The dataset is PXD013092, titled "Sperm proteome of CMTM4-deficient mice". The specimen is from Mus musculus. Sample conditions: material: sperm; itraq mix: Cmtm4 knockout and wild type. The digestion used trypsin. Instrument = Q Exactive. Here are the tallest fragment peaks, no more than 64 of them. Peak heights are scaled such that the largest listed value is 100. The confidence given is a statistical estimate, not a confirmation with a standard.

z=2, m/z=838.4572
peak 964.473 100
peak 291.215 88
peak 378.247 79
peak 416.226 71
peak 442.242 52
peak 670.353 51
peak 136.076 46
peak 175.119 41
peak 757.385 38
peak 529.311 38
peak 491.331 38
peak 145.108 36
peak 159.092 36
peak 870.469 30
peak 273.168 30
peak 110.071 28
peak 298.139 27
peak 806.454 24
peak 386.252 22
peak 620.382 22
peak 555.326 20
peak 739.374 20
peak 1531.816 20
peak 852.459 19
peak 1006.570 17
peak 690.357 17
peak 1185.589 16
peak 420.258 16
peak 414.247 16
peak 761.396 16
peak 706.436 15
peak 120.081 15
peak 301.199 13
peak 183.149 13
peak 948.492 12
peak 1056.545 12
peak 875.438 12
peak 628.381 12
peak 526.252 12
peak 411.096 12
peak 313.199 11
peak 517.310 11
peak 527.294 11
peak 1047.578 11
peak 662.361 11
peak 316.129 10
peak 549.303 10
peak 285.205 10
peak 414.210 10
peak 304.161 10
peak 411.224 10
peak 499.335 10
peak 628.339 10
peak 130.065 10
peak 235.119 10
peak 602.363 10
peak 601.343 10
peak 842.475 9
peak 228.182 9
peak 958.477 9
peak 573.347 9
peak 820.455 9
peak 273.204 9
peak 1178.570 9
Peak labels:
ion	m/z
y1+	291.215
y2+	378.247
y3+	491.331
y5+	806.454
y7+	1006.570
b2+	313.199
b3+	442.242
b4+	555.326
b5+	670.353
b6+	757.385
b7+	870.469
b8+	1056.545
b9+	1185.589
y1-H2O+	273.204
y4-H2O+	602.363
b6-H2O+	739.374
b7-H2O+	852.459
a2+	285.205
a3+	414.247
a7+	842.475
int WE	316.129
immonium W	159.092
tag ion	145.108
First choice: [iTRAQ4plex]-PAEIDSLWEISK[iTRAQ4plex] - firm
Elemental formula: C71[13C]6H122N16[15N]2O23 | Theoretical neutral mass: 1674.9072 Da | Precursor error: -4.4 ppm | Bond coverage: 10 of 11 | Organism: Mus musculus | Neutral mass: 1674.900 Da | Order not shown by the fragments: P1-A2